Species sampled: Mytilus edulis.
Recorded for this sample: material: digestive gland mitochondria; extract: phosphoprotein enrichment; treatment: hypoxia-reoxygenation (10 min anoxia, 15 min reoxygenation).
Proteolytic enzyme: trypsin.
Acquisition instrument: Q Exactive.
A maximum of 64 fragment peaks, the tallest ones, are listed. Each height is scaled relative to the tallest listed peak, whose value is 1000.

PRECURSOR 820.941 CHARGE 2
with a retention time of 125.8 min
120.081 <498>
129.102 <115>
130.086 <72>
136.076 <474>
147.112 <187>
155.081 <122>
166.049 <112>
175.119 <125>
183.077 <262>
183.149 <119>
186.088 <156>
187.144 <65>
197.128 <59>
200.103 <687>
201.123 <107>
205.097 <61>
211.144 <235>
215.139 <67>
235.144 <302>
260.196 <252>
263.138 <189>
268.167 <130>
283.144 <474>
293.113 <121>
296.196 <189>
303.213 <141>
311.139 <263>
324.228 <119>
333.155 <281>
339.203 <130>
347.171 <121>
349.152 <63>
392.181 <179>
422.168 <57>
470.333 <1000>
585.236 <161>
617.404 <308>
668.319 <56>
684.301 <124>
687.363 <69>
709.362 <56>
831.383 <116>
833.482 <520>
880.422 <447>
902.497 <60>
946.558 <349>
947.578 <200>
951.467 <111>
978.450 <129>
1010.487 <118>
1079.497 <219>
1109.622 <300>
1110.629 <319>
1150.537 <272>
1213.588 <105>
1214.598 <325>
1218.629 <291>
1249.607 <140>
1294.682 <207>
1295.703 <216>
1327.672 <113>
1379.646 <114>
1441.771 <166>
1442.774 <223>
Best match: AQFGQYLSEFPLIK
How sure: 99%
Molecular formula: C79H117N17O21; Monoisotopic mass: 1639.8610 Da; Explained intensity: 52%; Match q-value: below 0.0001; From protein: Complex I assembly factor ACAD9, mitochondrial (MEDL_4068, A0A8S3PXC1); Position in protein: 863-876; Protein's organism: Mytilus edulis; Precursor neutral mass: 1639.867 Da
Interpreted peaks:
120.081 imm(F)
129.102 y(1)-H2O
130.086 y(1)-NH3
136.076 imm(Y)
147.112 y(1)
183.077 b(2)-NH3
183.149 internal PL-CO
186.088 internal GQ
200.103 b(2)
201.123 internal LS
205.097 internal FG
211.144 internal PL
260.196 y(2)
324.228 internal PLI
333.155 internal QFG
347.171 b(3)
349.152 internal GQY
470.333 y(4)
617.404 y(5)
833.482 y(7)
946.558 y(8)
1109.622 y(9)
1110.629 y(9) M+1
1441.771 y(12)
1442.774 y(12) M+1